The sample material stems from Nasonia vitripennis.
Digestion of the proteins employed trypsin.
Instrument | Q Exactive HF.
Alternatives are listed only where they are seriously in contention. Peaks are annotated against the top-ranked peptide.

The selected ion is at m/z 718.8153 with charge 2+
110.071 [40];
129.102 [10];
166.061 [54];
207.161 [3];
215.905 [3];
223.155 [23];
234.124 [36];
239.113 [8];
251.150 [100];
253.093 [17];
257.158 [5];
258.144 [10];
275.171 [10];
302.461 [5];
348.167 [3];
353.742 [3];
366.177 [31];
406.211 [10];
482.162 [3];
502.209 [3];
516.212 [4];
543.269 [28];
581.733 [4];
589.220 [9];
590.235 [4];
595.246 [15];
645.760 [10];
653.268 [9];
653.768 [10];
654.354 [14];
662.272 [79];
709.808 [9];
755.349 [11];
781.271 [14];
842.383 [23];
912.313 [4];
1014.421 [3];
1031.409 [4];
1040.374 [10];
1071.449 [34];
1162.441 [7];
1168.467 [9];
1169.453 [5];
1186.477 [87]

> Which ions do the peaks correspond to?
y2	275.171
y3	406.211
y4	543.269
y6	755.349
y7	842.383
y9	1014.421
y10	1071.449
y11	1186.477
y12^2+	662.272
b2	251.150
b3	366.177
b6	595.246
b10	1031.409
b10^2+	516.212
b11^2+	581.733
b12^2+	645.760
y1-H2O	129.102
y2-H2O	257.158
y2-NH3	258.144
y11-H2O	1168.467
y11-NH3	1169.453
y12-H2O^2+	653.268
b3-H2O	348.167
a2	223.155
precursor-H2O^2+	709.808
int(HD)	253.093
imm. H	110.071
y12-H2O^2+ isotope	653.768

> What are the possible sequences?
#1 IHDGGDSPDHMQK | firm